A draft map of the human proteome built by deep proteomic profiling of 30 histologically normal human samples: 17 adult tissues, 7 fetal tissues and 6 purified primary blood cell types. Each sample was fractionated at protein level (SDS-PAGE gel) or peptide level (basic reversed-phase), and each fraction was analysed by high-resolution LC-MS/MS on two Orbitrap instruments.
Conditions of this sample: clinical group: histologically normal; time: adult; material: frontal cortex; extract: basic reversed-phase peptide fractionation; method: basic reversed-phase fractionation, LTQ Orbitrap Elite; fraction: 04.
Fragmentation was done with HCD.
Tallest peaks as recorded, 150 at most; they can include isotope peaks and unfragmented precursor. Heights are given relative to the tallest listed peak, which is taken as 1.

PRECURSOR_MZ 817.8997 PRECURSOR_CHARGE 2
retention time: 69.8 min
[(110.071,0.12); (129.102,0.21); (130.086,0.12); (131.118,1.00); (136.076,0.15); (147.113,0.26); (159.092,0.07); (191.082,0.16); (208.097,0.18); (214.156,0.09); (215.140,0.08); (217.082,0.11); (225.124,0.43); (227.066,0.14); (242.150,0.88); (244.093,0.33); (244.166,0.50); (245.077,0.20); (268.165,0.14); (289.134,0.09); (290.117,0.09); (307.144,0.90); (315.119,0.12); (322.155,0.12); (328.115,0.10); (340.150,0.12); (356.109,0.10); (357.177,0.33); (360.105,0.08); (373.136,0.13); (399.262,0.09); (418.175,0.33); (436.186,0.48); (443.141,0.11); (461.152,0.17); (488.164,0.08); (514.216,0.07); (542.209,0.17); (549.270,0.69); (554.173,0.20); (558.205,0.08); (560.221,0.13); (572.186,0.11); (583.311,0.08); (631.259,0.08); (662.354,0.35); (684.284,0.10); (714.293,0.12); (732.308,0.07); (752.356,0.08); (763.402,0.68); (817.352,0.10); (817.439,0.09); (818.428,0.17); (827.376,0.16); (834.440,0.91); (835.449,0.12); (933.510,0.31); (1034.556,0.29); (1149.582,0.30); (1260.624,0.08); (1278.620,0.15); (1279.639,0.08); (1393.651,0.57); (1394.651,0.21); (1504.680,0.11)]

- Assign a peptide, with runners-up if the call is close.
  #1 LQDEDTVATLLEC[+57.0215]K, almost certain, 99%

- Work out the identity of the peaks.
  129.102 = y1-H2O, 130.086 = y1-NH3, 147.113 = y1, 214.156 = a2, 215.140 = internal-TL, 217.082 = internal-DT, 225.124 = b2-NH3, 227.066 = internal-DE-H2O, 242.150 = b2, 244.093 = internal-QD, 245.077 = internal-DE, 289.134 = y2-H2O, 290.117 = y2-NH3, 307.144 = y2, 340.150 = b3-NH3, 357.177 = b3, 360.105 = internal-DED, 373.136 = internal-QDE, 399.262 = internal-ATLL, 418.175 = y3-H2O, 436.186 = y3, 461.152 = internal-DEDT, 488.164 = internal-QDED, 549.270 = y4, 662.354 = y5, 684.284 = b6-H2O, 752.356 = y13-H2O^2, 763.402 = y6, 834.440 = y7, 835.449 = y7 13C, 933.510 = y8, 1034.556 = y9, 1149.582 = y10, 1260.624 = y11-H2O, 1278.620 = y11, 1393.651 = y12, 1394.651 = y12 13C, 1504.680 = y13-NH3

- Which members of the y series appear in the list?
  y1, y2, y3, y4, y5, y6, y7, y8, y9, y10, y11 and y12.

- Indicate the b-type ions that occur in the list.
  b2 and b3.

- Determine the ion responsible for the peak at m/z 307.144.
  Peak at m/z 307.144, assigned y2: the last 2 residues (CK), charge 1+.